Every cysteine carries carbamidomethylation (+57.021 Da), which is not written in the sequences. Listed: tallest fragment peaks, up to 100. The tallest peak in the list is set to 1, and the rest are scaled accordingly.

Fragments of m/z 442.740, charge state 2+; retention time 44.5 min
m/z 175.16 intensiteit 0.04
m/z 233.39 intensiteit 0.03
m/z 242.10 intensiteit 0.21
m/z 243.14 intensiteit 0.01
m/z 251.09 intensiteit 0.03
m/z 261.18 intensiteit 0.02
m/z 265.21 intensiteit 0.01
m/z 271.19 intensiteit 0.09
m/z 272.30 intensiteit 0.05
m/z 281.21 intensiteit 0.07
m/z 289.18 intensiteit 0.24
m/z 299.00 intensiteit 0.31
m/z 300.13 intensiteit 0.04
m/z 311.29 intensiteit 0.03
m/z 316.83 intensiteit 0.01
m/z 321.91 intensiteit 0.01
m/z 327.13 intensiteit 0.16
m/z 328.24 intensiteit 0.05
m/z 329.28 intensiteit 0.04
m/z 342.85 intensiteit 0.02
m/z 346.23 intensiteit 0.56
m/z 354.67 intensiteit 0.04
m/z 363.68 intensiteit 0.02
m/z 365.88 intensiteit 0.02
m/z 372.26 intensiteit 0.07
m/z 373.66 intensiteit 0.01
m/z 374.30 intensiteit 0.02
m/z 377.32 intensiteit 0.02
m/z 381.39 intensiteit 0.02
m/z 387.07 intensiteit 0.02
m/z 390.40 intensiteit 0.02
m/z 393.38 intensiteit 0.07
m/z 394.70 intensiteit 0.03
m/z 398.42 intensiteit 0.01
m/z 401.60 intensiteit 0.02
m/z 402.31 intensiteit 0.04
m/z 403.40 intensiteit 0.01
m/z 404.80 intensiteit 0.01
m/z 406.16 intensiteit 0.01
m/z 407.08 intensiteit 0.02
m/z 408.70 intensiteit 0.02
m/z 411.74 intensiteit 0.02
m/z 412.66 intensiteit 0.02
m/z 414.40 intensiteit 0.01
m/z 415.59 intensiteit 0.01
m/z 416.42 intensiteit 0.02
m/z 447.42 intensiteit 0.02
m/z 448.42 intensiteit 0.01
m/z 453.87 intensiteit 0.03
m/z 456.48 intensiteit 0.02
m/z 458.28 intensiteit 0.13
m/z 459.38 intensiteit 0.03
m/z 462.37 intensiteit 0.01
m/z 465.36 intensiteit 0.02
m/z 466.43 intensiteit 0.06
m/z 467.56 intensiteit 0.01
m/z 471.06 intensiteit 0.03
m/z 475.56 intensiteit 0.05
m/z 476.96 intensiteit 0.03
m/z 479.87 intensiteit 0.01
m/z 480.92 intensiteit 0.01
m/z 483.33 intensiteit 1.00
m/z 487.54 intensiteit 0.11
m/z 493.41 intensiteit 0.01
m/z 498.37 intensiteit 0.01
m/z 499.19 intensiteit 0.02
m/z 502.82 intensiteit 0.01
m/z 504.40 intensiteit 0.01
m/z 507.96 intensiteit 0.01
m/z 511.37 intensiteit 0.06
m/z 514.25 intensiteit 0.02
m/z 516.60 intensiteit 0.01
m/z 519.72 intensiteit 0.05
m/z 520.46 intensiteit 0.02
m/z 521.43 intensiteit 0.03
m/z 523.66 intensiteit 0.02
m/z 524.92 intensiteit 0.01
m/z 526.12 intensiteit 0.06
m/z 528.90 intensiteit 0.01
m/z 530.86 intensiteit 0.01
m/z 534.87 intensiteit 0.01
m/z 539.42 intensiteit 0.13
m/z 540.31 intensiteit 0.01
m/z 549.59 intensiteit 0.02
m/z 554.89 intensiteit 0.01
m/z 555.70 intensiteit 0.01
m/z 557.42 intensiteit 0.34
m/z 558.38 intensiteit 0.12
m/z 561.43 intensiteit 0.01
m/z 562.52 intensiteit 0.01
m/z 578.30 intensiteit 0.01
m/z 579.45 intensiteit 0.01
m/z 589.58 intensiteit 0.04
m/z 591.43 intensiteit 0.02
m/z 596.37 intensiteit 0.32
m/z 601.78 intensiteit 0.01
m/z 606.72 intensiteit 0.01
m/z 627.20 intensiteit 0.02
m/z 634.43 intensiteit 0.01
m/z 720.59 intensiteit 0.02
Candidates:
* (+27.99)-IFLHGNR, probability 0.45
* (+27.99)-LFLHGNR, probability 0.45
Peak assignments (top candidate): y1 = 175.16, y4(2+) = 242.10, a2 = 261.18, b2-18 or y2-18 = 271.19, y2 or b2 = 289.18, y5(2+) or b5(2+) = 299.00, y3 = 346.23, y6(2+) = 372.26, a3 = 374.30, b3 = 402.31, b3 M+1 = 403.40, y4 = 483.33, a4 = 511.37, b4-18 = 521.43, b4 = 539.42, b4 M+1 = 540.31, y5 = 596.37

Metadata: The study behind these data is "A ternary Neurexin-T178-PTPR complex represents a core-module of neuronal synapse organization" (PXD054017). Species listed for the study: Mus musculus and Rattus norvegicus. Digestion protease: trypsin. Fragment masses are of low resolution, good to about 0.5 m/z.